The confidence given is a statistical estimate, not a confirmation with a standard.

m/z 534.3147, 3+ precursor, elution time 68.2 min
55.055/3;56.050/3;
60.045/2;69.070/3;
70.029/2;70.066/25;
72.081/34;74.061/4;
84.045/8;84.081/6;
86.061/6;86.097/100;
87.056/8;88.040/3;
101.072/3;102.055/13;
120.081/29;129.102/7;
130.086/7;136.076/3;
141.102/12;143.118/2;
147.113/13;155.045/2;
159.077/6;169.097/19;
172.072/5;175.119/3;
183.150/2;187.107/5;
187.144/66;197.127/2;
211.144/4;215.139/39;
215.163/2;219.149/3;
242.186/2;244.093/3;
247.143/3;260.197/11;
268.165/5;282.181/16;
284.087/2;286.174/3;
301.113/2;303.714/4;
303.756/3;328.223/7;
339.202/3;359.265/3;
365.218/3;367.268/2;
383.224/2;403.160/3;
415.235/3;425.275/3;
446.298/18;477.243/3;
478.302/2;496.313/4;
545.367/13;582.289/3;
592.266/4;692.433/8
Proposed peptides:
  TILPALGNEFVSVIK | 0.99
Precursor error: -0.8 ppm | Intensity explained: 88% | Measured neutral mass: 1599.922 Da | Stretches of unproven order: T1-I2, L6-E9
What each peak is:
* 60.045 = imm S
* 70.066 = imm P
* 72.081 = imm V
* 74.061 = y1^2
* 84.045 = imm E-H2O
* 84.081 = imm K-NH3
* 86.097 = imm L/I
* 87.056 = imm N
* 102.055 = imm E
* 120.081 = imm F
* 129.102 = y1-H2O
* 130.086 = y1-NH3
* 141.102 = internal-PA-CO
* 147.113 = y1
* 169.097 = internal-PA
* 172.072 = internal-GN
* 183.150 = internal-LP-CO
* 187.107 = internal-VS
* 187.144 = a2
* 197.127 = b2-H2O
* 211.144 = internal-LP
* 215.139 = b2
* 219.149 = internal-FV-CO
* 242.186 = y2-H2O
* 244.093 = internal-NE
* 247.143 = internal-FV
* 260.197 = y2
* 268.165 = internal-VSV-H2O
* 282.181 = internal-LPA
* 286.174 = internal-VSV
* 301.113 = internal-GNE
* 328.223 = b3
* 339.202 = internal-PALG
* 359.265 = y3
* 425.275 = b4
* 446.298 = y4
* 478.302 = b5-H2O
* 496.313 = b5
* 545.367 = y5
* 582.289 = internal-PALGNE
* 692.433 = y6

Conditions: In terms of species, the sample is from Fructobacillus tropaeoli. Conditions of this sample: strain: CRL 2034; material: cell-free extract; medium: MRSf; time: 24 h growth; extract: size-exclusion chromatography selenium peak fraction, trypsin digest. Proteolytic enzyme: trypsin. Instrument and fragmentation method: Q Exactive HF, HCD.